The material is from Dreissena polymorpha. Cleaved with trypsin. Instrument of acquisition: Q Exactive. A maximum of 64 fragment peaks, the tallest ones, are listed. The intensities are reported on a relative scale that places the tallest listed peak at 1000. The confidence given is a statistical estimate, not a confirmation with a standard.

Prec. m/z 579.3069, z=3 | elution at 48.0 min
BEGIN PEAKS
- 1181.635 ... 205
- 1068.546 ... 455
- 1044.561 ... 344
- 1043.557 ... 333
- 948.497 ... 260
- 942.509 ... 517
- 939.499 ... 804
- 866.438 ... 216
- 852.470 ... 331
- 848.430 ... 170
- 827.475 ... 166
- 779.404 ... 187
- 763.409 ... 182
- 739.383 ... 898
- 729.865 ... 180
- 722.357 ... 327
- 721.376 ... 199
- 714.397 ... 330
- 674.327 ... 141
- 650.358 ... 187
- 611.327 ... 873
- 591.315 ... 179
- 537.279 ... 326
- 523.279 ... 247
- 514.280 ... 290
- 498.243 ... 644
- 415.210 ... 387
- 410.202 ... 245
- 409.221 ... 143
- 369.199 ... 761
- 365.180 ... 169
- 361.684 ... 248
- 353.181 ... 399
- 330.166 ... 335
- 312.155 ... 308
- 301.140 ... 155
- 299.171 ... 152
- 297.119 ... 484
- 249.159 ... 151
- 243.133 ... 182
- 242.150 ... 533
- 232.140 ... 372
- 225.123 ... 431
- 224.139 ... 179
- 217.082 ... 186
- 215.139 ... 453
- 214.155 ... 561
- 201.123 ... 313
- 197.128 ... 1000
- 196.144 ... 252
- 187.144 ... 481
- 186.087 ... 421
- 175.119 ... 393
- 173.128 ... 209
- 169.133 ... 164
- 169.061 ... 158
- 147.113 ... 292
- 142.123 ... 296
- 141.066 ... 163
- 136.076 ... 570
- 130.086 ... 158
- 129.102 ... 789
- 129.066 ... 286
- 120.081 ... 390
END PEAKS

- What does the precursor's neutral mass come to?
  A neutral mass of 1734.899 Da follows from (m/z − 1.00728) × 3.

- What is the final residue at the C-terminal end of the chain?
  Arginine, R.

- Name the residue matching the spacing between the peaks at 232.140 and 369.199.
  The residue mass of histidine (H) is 137.059, which matches the gap of 137.059.

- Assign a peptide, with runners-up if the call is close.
  1) QLQGQLESLQLEHGR | 99%

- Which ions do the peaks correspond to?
  * 173.128 = int. SL-CO
* 175.119 = y1
* 186.087 = int. QG
* 201.123 = int. SL
* 214.155 = a2
* 217.082 = int. ES
* 224.139 = b2-H2O
* 225.123 = b2-NH3
* 232.140 = y2
* 242.150 = b2
* 243.133 = int. LE
* 299.171 = int. LQG
* 353.181 = b3-NH3
* 361.684 = y6-NH3 2+
* 369.199 = y3
* 409.221 = b4-H2O
* 410.202 = b4-NH3
* 498.243 = y4
* 537.279 = b5-H2O
* 591.315 = y10 2+
* 611.327 = y5
* 650.358 = b6-H2O
* 721.376 = y6-H2O
* 722.357 = y6-NH3
* 739.383 = y6
* 779.404 = b7-H2O
* 852.470 = y7
* 866.438 = b8-H2O
* 939.499 = y8
* 1068.546 = y9
* 1181.635 = y10
Further peaks fit a co-eluting peptide: ITDLSIVHMK (2+), giving y1 147.113, b2 215.139, b3 330.166, y3 415.210, y4 514.280, y6 714.397, y7 827.475, y8 942.509, y9 1043.557